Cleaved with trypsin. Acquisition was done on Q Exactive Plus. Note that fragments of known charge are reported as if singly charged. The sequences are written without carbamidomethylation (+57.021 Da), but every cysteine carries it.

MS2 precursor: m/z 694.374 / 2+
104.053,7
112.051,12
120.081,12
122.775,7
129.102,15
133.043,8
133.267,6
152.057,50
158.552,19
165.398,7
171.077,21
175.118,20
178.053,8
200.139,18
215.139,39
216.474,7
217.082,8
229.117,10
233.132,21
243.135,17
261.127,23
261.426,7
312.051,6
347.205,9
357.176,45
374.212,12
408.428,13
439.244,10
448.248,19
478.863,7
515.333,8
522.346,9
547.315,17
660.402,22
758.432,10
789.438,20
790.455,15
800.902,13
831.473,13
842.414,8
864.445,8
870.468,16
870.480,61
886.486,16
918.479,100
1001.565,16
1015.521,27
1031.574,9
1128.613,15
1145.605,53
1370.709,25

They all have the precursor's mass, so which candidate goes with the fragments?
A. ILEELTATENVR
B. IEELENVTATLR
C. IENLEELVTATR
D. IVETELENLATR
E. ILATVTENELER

Candidate C, IENLEELVTATR. b and y ions matched in the spectrum: 1 for A, 4 for B, 11 for C, 2 for D and 1 for E.

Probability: 0.99
Identified fragments: y1 175.12 | y3 347.21 | y4 448.25 | y5 547.32 | y6 660.40 | y7 789.44 | y8 918.48 | y9 1031.57 | y10 1145.61 | b2 243.14 | b3 357.18 | a2 215.14